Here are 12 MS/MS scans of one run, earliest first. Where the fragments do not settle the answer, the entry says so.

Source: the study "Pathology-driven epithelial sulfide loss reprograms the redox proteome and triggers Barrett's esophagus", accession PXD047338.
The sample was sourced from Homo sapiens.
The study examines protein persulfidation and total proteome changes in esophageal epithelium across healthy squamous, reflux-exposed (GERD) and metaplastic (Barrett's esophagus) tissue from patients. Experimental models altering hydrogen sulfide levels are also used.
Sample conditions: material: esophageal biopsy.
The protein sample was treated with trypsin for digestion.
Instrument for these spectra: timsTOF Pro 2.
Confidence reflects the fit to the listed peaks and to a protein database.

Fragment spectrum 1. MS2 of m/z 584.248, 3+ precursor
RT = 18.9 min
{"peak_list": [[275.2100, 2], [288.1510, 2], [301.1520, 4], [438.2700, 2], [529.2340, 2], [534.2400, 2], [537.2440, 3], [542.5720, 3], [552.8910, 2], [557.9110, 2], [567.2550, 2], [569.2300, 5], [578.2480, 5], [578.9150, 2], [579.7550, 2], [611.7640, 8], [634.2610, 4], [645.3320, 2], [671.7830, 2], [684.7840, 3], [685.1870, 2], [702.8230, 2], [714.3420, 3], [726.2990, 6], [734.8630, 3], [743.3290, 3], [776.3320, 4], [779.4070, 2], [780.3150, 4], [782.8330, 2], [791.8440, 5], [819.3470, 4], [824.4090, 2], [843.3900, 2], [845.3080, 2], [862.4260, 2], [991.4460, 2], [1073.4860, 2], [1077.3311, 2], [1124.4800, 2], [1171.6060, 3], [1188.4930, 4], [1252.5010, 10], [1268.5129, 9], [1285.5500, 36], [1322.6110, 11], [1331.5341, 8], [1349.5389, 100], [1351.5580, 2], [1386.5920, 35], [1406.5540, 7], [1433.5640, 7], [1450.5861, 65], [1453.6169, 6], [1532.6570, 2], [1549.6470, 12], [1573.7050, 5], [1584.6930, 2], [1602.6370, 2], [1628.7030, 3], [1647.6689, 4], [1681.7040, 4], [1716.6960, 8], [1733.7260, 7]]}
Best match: NSVTPDMM(+15.99)EEM(+31.99)YKK
Probability: 35%
Not ruled out: NSVTPDM(+15.99)M(+31.99)EEMYKK (prob. 30%); NSVTPDM(+15.99)MEEM(+31.99)YKK (prob. 20%)
Organism: Homo sapiens
Fragment ions (best match):
275.2100 y2+
438.2700 y3+
569.2300 y8++
1252.5010 y9+
1349.5389 y10+
1450.5861 y11+
1549.6470 y12+
301.1520 b3+
1188.4930 y9-CH4SO+
1331.5341 y10-H2O+
1386.5920 y11-CH4SO+
1433.5640 y11-NH3+
1532.6570 y12-NH3+
578.2480 p-H2O+++

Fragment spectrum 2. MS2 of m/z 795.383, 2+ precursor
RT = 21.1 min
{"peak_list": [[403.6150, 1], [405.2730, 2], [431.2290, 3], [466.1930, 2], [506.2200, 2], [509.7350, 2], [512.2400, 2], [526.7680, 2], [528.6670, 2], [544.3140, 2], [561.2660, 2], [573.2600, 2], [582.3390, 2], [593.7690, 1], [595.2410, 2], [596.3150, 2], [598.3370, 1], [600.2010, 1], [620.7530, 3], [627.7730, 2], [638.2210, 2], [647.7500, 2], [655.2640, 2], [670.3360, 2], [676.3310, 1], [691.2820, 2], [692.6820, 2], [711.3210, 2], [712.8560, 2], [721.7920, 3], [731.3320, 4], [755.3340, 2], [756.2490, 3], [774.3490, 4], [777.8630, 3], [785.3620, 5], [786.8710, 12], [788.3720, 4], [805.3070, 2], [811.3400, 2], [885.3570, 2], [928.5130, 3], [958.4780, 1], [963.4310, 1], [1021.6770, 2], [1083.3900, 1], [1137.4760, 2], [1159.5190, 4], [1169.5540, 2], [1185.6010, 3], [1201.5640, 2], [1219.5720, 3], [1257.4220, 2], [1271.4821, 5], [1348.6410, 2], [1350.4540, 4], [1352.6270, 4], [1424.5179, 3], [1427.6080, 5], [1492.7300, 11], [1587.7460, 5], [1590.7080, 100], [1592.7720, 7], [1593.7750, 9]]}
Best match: no reliable match

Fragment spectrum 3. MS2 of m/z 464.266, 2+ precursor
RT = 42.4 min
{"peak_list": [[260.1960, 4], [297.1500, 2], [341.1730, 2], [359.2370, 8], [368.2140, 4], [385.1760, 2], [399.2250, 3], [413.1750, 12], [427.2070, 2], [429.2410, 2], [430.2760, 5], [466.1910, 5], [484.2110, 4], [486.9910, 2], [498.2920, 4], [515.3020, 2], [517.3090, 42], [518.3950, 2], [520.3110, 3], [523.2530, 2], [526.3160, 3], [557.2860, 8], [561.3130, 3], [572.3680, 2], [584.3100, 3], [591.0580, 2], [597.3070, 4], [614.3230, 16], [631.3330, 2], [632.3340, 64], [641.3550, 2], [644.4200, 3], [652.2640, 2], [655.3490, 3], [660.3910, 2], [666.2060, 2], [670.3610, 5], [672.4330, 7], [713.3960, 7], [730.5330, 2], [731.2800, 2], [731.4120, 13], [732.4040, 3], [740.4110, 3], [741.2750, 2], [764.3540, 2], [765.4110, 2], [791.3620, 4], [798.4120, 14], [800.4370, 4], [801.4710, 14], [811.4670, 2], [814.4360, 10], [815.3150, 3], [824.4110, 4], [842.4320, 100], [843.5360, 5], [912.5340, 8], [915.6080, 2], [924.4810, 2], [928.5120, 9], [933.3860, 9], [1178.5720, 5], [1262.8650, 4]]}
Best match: unassigned

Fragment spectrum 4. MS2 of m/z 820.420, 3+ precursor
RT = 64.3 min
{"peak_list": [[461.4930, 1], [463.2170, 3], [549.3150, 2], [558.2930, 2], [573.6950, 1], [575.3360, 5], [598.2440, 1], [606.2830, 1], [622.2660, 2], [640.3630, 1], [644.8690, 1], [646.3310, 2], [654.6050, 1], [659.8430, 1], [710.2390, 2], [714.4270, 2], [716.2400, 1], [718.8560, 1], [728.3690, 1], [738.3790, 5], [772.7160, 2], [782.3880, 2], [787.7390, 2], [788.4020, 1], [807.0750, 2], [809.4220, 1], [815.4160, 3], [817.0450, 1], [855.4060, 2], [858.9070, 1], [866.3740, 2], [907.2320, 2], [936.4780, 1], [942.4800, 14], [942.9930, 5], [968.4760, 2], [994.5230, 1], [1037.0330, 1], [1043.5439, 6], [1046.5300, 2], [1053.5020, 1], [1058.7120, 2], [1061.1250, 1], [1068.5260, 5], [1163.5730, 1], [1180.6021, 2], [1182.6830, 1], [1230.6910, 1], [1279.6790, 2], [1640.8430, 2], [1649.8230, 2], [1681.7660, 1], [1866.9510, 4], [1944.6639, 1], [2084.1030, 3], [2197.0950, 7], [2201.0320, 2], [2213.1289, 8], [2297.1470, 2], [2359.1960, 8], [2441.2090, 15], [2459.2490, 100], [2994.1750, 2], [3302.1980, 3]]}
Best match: VFQ(+0.98)SLPHENKPLTLSNYQTNK
Probability: 85%
Not ruled out: n/a
Share of listed intensity explained: 56%
Organism: Homo sapiens
Stretches of unproven order: P6-H7, E8-N9, K10-L12, T13-K21
Fragment ions:
1068.5260 y9+
1649.8230 y14+
942.4800 y16++
2084.1030 y18+
2213.1289 y19+
1180.6021 y20++
463.2170 b4+
1053.5020 b9+
1866.9510 y16-NH3+
558.2930 b5-H2O+
1163.5730 b10-H2O+
738.3790 b13-NH3++
2459.2490 p+

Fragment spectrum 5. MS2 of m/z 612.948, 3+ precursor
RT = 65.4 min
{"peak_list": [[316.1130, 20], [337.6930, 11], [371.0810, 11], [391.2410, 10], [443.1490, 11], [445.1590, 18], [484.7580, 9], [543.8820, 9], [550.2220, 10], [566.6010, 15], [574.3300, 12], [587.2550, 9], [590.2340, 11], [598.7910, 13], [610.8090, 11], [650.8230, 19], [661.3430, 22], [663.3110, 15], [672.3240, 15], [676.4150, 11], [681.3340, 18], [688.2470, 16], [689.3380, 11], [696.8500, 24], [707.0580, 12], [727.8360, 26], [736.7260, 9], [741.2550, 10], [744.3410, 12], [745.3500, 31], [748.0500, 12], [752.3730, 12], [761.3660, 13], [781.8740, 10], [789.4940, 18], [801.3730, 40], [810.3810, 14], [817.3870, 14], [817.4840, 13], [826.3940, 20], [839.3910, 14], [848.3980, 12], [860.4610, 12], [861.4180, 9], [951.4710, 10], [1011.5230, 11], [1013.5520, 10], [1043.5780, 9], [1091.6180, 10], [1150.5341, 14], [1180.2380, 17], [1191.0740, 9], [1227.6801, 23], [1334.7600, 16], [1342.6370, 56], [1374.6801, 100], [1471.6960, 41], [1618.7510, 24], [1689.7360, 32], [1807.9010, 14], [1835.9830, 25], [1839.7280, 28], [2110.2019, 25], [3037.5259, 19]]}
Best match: DAEEW(+31.99)FHTKSAELNK
Probability: 35%
Not ruled out: n/a
Fragment ions:
574.3300 y5+
661.3430 y6+
696.8500 y11++
761.3660 y12++
861.4180 y14++
316.1130 b3+
445.1590 b4+
1374.6801 y11-H2O+
752.3730 y12-H2O++
817.3870 y13-NH3++

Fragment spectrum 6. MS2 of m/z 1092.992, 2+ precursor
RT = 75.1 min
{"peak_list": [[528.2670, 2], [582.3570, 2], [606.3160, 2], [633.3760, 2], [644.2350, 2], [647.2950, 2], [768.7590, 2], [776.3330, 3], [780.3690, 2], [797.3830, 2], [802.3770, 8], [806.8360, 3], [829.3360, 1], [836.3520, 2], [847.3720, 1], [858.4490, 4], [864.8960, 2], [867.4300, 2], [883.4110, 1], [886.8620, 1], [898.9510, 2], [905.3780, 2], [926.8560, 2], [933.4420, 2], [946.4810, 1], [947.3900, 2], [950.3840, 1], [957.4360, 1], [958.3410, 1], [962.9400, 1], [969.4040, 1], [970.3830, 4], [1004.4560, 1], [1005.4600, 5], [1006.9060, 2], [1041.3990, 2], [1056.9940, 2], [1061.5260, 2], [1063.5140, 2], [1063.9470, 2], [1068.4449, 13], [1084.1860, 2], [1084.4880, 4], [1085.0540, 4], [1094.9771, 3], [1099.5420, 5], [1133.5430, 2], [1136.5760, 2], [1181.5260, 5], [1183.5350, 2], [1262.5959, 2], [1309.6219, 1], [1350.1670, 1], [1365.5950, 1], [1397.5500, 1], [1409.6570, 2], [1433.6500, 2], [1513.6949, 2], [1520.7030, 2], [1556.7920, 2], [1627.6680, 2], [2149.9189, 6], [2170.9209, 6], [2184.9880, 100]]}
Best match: LLTETEDW(+15.99)LYEEGEDQAK
Probability: 40%
Not ruled out: n/a
Fragment ions:
647.2950 y6+
776.3330 y7+
905.3780 y8+
1068.4449 y9+
1181.5260 y10+
1627.6680 y13+
802.3770 b7+
1004.4560 b8+
1409.6570 b11+
1365.5950 y11-H2O+
1262.5959 b10-H2O+
1084.4880 p-NH3++

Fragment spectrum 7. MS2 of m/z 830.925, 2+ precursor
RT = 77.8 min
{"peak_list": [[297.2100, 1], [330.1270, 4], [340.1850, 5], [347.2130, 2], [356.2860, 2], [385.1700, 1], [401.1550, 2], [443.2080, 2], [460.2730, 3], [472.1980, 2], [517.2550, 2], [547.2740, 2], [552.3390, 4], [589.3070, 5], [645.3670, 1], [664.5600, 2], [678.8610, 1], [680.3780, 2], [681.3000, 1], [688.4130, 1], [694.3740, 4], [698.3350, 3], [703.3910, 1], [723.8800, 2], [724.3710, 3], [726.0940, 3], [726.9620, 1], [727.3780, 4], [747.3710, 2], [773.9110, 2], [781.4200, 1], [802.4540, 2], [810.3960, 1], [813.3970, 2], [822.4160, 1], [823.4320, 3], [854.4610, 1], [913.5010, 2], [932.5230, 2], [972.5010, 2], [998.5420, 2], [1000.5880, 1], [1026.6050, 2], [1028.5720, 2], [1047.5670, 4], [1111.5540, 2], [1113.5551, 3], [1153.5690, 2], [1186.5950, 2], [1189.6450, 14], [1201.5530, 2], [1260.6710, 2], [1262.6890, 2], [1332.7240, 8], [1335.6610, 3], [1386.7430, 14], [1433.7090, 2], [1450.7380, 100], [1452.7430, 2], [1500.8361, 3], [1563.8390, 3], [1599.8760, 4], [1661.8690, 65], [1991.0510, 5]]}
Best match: DVDAAYLN(-17.03)KVELEAK
Probability: 35%
Not ruled out: n/a
Fragment ions:
460.2730 y4+
589.3070 y5+
913.5010 y8+
1189.6450 y10+
1260.6710 y11+
723.8800 y13++
330.1270 b3+
472.1980 b5+
1201.5530 b11+
822.4160 p-NH3++

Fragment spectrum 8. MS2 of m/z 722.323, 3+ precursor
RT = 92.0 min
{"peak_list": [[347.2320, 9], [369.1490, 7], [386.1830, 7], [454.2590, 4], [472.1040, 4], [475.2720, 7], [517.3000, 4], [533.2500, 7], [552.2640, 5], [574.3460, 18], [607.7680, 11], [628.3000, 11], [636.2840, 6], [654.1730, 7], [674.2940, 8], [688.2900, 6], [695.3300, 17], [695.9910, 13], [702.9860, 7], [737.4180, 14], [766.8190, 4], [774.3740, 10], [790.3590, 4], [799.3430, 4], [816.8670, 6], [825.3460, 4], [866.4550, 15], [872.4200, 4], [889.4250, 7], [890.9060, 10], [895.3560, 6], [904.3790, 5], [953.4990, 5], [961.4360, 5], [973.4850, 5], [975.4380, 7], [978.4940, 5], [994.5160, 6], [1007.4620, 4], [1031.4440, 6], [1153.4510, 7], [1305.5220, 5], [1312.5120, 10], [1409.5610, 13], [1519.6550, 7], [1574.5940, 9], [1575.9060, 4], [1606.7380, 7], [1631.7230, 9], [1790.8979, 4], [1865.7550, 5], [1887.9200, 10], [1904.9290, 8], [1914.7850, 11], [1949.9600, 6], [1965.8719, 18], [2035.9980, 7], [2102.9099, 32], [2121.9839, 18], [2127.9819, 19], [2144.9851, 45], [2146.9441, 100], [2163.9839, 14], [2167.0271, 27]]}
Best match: QAWFIENEEQEYVQTVK + an aluminium ion in place of three protons (+23.958 Da) (site open)
Probability: 90%
Not ruled out: n/a
Organism: Homo sapiens
Fragment ions:
347.2320 y3+
574.3460 y5+
737.4180 y6+
866.4550 y7+
994.5160 y8+
1519.6550 y12+
816.8670 y13++
1965.8719 y15+
386.1830 b3+
533.2500 b4+
889.4250 b7+
369.1490 b3-NH3+
1153.4510 b9-H2O+
1574.5940 b12-NH3+

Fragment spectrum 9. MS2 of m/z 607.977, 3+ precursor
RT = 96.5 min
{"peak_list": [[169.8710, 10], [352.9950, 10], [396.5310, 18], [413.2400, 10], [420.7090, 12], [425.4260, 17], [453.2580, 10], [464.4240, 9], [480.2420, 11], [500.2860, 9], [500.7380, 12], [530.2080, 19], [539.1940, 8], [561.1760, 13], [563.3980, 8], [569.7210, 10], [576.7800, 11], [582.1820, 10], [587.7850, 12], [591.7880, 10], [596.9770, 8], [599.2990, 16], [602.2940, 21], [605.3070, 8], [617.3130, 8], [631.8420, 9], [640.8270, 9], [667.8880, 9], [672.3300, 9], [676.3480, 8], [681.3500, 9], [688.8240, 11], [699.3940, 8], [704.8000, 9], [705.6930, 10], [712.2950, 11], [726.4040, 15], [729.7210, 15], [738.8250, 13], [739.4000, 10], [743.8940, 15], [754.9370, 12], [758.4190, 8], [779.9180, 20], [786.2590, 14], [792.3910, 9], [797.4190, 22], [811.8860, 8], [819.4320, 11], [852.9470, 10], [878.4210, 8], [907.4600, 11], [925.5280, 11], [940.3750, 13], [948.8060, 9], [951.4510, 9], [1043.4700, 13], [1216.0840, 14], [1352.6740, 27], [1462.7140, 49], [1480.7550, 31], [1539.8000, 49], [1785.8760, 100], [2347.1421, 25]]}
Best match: VELEAALQQAKEELAR and an aluminium ion in place of three protons (+23.958 Da), position not fixed by the fragments
Probability: 40%
Not ruled out: n/a
Fragment ions:
420.7090 y7++
605.3070 y10++
640.8270 y11++
676.3480 y12++
1480.7550 y13+
797.4190 y14++
726.4040 b7+
951.4510 y8-NH3+
1462.7140 y13-H2O+
602.2940 p-NH3+++

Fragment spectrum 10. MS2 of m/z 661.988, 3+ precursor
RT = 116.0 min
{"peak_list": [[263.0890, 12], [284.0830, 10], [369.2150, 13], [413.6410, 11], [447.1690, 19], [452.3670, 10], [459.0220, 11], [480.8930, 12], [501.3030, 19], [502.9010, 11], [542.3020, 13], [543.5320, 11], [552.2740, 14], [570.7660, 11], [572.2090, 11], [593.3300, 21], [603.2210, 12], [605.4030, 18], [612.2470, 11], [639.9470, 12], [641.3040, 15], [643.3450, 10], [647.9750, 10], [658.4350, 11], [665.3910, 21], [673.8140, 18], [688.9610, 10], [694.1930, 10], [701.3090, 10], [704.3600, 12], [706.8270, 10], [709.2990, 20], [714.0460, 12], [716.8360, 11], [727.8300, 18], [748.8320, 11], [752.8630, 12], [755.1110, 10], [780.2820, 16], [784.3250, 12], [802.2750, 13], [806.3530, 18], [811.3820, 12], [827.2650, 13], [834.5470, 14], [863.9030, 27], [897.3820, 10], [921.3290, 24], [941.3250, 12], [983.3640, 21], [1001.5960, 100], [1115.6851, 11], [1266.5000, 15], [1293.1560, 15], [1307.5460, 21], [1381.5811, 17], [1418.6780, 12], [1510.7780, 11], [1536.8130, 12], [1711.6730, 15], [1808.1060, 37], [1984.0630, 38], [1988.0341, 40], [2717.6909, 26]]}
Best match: EGDQTSNNIPADIVFVLK with an aluminium ion in place of three protons (+23.958 Da) (unlocalised)
Probability: 35%
Not ruled out: n/a
Fragment ions:
605.4030 y5+
1001.5960 y9+
501.3030 y9++
983.3640 b9+
1266.5000 b12+

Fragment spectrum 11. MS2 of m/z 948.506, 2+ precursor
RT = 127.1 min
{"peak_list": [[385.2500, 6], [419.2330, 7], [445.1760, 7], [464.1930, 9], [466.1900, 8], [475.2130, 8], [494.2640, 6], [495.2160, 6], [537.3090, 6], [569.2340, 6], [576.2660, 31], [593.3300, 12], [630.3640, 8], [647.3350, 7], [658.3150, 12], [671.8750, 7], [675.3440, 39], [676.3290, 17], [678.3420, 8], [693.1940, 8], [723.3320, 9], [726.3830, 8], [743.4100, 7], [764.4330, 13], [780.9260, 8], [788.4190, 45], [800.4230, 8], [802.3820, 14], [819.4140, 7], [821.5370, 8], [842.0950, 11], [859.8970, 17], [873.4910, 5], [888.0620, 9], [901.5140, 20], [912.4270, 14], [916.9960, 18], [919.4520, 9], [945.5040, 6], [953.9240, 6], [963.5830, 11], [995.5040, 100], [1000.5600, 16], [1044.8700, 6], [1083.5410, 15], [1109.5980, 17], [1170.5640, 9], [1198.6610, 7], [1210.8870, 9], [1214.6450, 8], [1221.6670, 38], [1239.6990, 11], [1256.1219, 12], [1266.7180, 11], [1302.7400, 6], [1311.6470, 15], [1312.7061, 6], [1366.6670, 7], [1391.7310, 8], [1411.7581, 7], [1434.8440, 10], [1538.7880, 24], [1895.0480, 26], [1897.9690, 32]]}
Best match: DLSM(+15.99)IVLLPNEID(-18.01)GLQK
Probability: 15%
Not ruled out: DLSM(+15.99)IVLLPNE(-18.01)IDGLQK (prob. 10%)
Fragment ions (best match):
995.5040 y9+
1221.6670 y11+
576.2660 b5+
675.3440 b6+
788.4190 b7+
901.5140 b8+
1302.7400 y12-H2O+
445.1760 b4-H2O+
647.3350 a6+

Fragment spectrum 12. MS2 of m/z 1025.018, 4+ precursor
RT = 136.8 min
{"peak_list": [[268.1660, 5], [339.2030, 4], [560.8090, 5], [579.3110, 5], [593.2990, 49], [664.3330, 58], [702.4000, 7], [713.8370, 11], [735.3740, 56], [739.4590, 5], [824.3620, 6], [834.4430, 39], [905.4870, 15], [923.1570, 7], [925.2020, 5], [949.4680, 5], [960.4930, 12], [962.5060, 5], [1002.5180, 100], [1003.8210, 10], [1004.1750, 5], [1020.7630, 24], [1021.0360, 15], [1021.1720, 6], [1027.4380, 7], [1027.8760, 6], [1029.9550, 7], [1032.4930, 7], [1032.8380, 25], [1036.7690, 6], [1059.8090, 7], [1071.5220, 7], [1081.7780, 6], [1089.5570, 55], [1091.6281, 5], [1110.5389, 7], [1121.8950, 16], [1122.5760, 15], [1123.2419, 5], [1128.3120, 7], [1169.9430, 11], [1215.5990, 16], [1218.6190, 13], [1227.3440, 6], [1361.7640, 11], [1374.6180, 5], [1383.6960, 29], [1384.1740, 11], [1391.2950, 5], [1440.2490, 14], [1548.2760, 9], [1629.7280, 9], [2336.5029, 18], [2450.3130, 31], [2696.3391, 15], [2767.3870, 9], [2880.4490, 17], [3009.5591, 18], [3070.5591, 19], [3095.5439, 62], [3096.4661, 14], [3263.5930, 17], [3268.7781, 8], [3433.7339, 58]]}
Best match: LPEEW(+3.99)SQWLGGSSWPGYVRPLPPAAIESPAVAAPAYSR
Probability: 15%
Not ruled out: LPEEWSQW(+3.99)LGGSSWPGYVRPLPPAAIESPAVAAPAYSR (prob. 15%); LPEEWSQWLGGSSW(+3.99)PGYVRPLPPAAIESPAVAAPAYSR (prob. 10%)
Fragment ions (best match):
593.2990 y5+
664.3330 y6+
735.3740 y7+
834.4430 y8+
905.4870 y9+
1002.5180 y10+
1089.5570 y11+
1218.6190 y12+
2450.3130 y24+
1374.6180 b12+
1110.5389 b19++
1215.5990 b21++
1383.6960 b25++
1440.2490 b26++
3095.5439 b28+
1548.2760 b28++
3263.5930 b30+
3433.7339 b32+
1629.7280 b14-H2O+
1020.7630 p-NH3++++
268.1660 internal-PAV
339.2030 internal-PAVA
579.3110 internal-PPAAIE